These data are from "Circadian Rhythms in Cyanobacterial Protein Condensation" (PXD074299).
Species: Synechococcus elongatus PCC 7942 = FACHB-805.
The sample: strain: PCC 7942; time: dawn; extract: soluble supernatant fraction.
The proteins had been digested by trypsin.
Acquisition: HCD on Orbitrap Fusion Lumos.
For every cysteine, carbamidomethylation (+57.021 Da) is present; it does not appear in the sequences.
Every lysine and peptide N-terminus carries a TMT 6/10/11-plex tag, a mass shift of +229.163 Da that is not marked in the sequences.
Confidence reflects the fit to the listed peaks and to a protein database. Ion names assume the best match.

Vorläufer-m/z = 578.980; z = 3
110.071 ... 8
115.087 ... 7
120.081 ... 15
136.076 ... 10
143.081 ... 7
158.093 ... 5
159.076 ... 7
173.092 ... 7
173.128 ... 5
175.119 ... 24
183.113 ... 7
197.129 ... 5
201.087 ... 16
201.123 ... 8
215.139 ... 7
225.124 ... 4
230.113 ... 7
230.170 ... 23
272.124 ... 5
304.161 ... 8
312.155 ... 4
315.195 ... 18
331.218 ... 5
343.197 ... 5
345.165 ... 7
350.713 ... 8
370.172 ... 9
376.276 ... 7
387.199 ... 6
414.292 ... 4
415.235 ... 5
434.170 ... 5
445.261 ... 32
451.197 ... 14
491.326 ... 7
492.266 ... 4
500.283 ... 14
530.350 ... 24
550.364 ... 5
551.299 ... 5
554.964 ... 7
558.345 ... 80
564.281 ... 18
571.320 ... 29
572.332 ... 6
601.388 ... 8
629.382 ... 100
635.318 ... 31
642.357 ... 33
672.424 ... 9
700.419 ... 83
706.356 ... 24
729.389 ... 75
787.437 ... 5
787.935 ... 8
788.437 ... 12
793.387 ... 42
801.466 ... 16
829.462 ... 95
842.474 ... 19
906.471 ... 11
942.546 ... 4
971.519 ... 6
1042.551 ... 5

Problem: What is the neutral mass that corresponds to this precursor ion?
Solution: Mass (neutral) 1733.918 Da, computed as (m/z − 1.00728) × 3.

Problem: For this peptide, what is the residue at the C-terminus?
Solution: That is arginine (R).

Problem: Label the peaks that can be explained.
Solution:
175.119 y1
304.161 y2
451.197 y3
564.281 y4
635.318 y5
706.356 y6
793.387 y7
906.471 y8
331.218 b1
445.261 b3
558.345 b4
629.382 b5
700.419 b6
829.462 b7
942.546 b8
158.093 y1-NH3
387.199 y3-CH4SO
434.170 y3-NH3
500.283 y4-CH4SO
571.320 y5-CH4SO
642.357 y6-CH4SO
345.165 y6-NH3 2+
729.389 y7-CH4SO
842.474 y8-CH4SO
971.519 y9-CH4SO
1042.551 y10-CH4SO
530.350 a4
601.388 a5
672.424 a6
801.466 a7
115.087 AA-CO internal
143.081 AA internal
159.076 SA internal
173.092 AE-CO internal
173.128 LS-CO internal
183.113 LS-H2O internal
201.087 AE internal
201.123 LS internal
230.113 SAA internal
272.124 AAE internal
343.197 LSAA internal
230.170 intact tag
572.332 y5-CH4SO isotope

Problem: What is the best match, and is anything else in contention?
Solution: TGGIAAELSAAIM[Oxidation]ER [0.99]

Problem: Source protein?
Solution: Pyruvate/2-oxoglutarate dehydrogenase complex dehydrogenase (E1) component (Synpcc7942_0143, Q31RZ4), residues 264 to 278; number of other genes with the same peptide: 1.

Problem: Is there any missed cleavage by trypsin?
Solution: None.